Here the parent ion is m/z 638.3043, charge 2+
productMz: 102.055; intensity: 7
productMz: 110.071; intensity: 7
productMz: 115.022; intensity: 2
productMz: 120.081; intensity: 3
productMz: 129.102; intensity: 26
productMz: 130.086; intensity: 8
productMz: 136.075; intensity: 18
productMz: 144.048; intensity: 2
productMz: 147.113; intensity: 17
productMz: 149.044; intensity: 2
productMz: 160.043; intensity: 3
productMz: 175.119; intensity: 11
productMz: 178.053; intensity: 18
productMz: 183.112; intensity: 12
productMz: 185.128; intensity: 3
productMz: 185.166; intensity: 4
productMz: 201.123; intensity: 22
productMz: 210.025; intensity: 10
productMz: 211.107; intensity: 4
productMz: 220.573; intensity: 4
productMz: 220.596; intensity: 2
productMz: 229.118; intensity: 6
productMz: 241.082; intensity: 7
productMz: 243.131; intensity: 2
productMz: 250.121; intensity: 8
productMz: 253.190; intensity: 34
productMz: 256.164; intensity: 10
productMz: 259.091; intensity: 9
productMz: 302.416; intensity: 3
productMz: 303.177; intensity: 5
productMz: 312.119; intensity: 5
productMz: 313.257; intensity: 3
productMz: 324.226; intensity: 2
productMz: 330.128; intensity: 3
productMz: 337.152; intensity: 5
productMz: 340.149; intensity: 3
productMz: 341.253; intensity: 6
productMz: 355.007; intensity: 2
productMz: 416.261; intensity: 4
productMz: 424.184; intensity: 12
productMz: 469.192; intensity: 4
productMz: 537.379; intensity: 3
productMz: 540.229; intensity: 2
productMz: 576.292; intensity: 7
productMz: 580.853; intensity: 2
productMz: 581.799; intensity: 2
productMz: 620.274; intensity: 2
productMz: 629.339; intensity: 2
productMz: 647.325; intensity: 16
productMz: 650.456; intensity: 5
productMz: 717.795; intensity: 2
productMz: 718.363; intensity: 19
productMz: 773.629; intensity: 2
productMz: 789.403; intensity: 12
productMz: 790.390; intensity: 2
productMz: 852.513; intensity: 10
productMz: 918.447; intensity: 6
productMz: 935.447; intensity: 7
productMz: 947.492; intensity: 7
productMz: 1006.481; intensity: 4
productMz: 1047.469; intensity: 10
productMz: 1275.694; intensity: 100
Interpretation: EVEEAAAC[Carbamidomethyl]LGAR
Posterior probability: 0.99
PTMs: carbamidomethylation on C8 | Chemical formula: C51H86N16O20S | Calculated mass: 1274.5925 Da | Matched intensity: 25% | Bond coverage: 9 of 11 | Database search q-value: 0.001 | Precursor neutral mass: 1274.594 Da | Order taken from the database: E1-V2, G10-A11
Fragment matches:
productMz: 102.055; intensity: 7; label: a1+
productMz: 110.071; intensity: 7; label: unknown
productMz: 115.022; intensity: 2; label: unknown
productMz: 120.081; intensity: 3; label: unknown
productMz: 129.102; intensity: 26; label: unknown
productMz: 130.086; intensity: 8; label: unknown
productMz: 136.075; intensity: 18; label: unknown
productMz: 144.048; intensity: 2; label: unknown
productMz: 147.113; intensity: 17; label: unknown
productMz: 149.044; intensity: 2; label: unknown
productMz: 160.043; intensity: 3; label: unknown
productMz: 175.119; intensity: 11; label: y1+
productMz: 178.053; intensity: 18; label: unknown
productMz: 183.112; intensity: 12; label: unknown
productMz: 185.128; intensity: 3; label: unknown
productMz: 185.166; intensity: 4; label: unknown
productMz: 201.123; intensity: 22; label: a2+
productMz: 210.025; intensity: 10; label: unknown
productMz: 211.107; intensity: 4; label: b2-H2O+
productMz: 220.573; intensity: 4; label: unknown
productMz: 220.596; intensity: 2; label: unknown
productMz: 229.118; intensity: 6; label: b2+
productMz: 241.082; intensity: 7; label: unknown
productMz: 243.131; intensity: 2; label: unknown
productMz: 250.121; intensity: 8; label: unknown
productMz: 253.190; intensity: 34; label: unknown
productMz: 256.164; intensity: 10; label: unknown
productMz: 259.091; intensity: 9; label: unknown
productMz: 302.416; intensity: 3; label: unknown
productMz: 303.177; intensity: 5; label: y3+
productMz: 312.119; intensity: 5; label: EEA-H2O internal
productMz: 313.257; intensity: 3; label: unknown
productMz: 324.226; intensity: 2; label: unknown
productMz: 330.128; intensity: 3; label: EEA internal
productMz: 337.152; intensity: 5; label: unknown
productMz: 340.149; intensity: 3; label: b3-H2O+
productMz: 341.253; intensity: 6; label: unknown
productMz: 355.007; intensity: 2; label: unknown
productMz: 416.261; intensity: 4; label: y4+
productMz: 424.184; intensity: 12; label: unknown
productMz: 469.192; intensity: 4; label: b4-H2O+
productMz: 537.379; intensity: 3; label: unknown
productMz: 540.229; intensity: 2; label: b5-H2O+
productMz: 576.292; intensity: 7; label: y5+
productMz: 580.853; intensity: 2; label: unknown
productMz: 581.799; intensity: 2; label: unknown
productMz: 620.274; intensity: 2; label: unknown
productMz: 629.339; intensity: 2; label: unknown
productMz: 647.325; intensity: 16; label: y6+
productMz: 650.456; intensity: 5; label: unknown
productMz: 717.795; intensity: 2; label: unknown
productMz: 718.363; intensity: 19; label: y7+
productMz: 773.629; intensity: 2; label: unknown
productMz: 789.403; intensity: 12; label: y8+
productMz: 790.390; intensity: 2; label: unknown
productMz: 852.513; intensity: 10; label: unknown
productMz: 918.447; intensity: 6; label: y9+
productMz: 935.447; intensity: 7; label: unknown
productMz: 947.492; intensity: 7; label: unknown
productMz: 1006.481; intensity: 4; label: unknown
productMz: 1047.469; intensity: 10; label: unknown
productMz: 1275.694; intensity: 100; label: unknown

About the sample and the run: The proteins had been digested by trypsin. The peptides were measured on Orbitrap Fusion. Fragment peaks have been charge-reduced to 1+ wherever their charge could be determined.